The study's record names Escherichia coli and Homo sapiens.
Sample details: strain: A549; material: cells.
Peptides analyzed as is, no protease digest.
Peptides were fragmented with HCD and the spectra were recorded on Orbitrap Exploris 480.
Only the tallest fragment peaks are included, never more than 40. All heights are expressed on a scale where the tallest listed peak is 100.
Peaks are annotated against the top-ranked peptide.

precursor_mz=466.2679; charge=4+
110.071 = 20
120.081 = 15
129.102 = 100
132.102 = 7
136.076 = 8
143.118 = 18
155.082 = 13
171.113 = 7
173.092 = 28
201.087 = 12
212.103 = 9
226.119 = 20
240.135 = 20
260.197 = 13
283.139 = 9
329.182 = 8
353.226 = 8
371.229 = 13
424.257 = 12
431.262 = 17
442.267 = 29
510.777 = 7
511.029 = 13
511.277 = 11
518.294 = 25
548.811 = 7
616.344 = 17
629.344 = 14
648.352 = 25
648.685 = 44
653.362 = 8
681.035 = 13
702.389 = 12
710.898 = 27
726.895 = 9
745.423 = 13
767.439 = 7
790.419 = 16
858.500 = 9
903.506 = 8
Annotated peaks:
  442.267 b4
  173.092 a2
  710.898 y13++
  518.294 y5
  110.071 immonium H
  431.262 y4
  616.344 b11++
  371.229 int(EKL)
  260.197 y2
  745.423 y7
  424.257 b4-H2O
  702.389 y13-NH3++
  201.087 b2
  858.500 y8
  212.103 int(PN)
  329.182 b3
  653.362 b6
  132.102 y1
  767.439 y14++
  548.811 y10++
Proposed peptides:
1) AEKLPNLTHLNLSGNKL (firm)
Modifications: none
Monoisotopic mass: 1861.0421 Da
Organism: Homo sapiens
Order taken from the database: A1-E2, P5-N6, T8-H9, G14-N15